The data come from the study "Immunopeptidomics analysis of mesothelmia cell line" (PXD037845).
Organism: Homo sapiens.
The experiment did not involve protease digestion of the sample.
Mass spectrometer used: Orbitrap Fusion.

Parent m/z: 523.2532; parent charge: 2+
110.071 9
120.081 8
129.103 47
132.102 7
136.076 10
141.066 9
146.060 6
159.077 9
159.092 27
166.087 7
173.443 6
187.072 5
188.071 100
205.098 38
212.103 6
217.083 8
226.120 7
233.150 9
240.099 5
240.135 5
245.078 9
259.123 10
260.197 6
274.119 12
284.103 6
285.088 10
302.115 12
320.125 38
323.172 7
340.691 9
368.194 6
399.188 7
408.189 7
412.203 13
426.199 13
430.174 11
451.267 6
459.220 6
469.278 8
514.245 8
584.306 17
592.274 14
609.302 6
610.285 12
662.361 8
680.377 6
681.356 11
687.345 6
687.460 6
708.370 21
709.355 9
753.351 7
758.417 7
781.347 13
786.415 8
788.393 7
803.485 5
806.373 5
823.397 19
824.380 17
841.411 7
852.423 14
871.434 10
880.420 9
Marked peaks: 205.098 = y1, 320.125 = y2, 788.393 = y7, 459.220 = y8^2, 841.411 = b8, 302.115 = y2-H2O, 240.099 = b2-H2O, 368.194 = b3-H2O, 426.199 = b4-NH3, 609.302 = b6-H2O, 610.285 = b6-NH3, 708.370 = b7-H2O, 709.355 = b7-NH3, 823.397 = b8-H2O, 824.380 = b8-NH3, 412.203 = b8-H2O^2, 514.245 = prec-H2O^2, 399.188 = int(PSVD), 159.092 = immonium W
Top hit: QEKGPSVDW (secure)
Molecular formula: C46H68N12O16
Error: +4.0 ppm
Explained intensity: 35%
Cleavages seen: 4 of 8
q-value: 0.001
From protein: UTP--glucose-1-phosphate uridylyltransferase (UGP2, Q16851)
Position in protein: 67-75
Protein's organism: Homo sapiens
Observed mass: 1044.492 Da
Residues whose order the peaks leave open: K3-V7